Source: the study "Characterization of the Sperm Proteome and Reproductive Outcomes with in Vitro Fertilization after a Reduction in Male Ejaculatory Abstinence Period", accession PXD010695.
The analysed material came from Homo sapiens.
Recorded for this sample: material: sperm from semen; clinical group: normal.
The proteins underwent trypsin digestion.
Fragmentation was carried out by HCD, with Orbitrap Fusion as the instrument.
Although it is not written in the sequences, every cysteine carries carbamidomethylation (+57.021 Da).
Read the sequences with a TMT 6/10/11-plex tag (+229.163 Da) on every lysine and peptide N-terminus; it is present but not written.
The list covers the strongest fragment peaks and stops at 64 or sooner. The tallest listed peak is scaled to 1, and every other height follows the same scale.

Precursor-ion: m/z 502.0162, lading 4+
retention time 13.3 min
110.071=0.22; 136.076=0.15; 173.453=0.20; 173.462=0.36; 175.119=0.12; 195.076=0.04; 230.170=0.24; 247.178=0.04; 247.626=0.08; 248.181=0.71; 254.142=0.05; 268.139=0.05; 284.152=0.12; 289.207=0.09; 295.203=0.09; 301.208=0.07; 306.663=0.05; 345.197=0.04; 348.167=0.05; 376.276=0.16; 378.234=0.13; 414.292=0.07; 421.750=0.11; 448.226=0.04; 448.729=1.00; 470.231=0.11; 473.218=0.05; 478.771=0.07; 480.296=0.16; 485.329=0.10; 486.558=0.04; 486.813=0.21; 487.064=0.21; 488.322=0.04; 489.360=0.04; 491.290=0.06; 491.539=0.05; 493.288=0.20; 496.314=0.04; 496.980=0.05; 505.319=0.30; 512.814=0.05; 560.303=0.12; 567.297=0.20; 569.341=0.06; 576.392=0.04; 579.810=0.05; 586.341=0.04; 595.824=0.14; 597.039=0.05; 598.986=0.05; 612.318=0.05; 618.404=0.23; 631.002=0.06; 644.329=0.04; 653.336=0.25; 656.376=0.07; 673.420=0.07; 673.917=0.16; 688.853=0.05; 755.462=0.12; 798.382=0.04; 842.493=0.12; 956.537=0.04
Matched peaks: 505.319 y2; 618.404 y3; 755.462 y4; 378.234 y4²⁺; 842.493 y5; 421.750 y5²⁺; 956.537 y6; 478.771 y6²⁺; 560.303 y7²⁺; 595.824 y8²⁺; 653.336 y9²⁺; 688.853 y10²⁺; 644.329 y9-H2O²⁺; 612.318 b4-NH3; 798.382 b6-NH3; 110.071 immonium H; 136.076 immonium Y; 230.170 whole tag
Proposed sequence: NPSTADAYNSHLKE
Confidence in the match: 0.99
Modified residues: only the fixed ones
Mass error: +1.9 ppm
Matched intensity: 30%
Cleavages seen: 9 of 13
Protein match: Spermatogenesis-associated protein 33 (SPATA33, Q96N06)
Organism: Homo sapiens
Precursor neutral mass: 2004.036 Da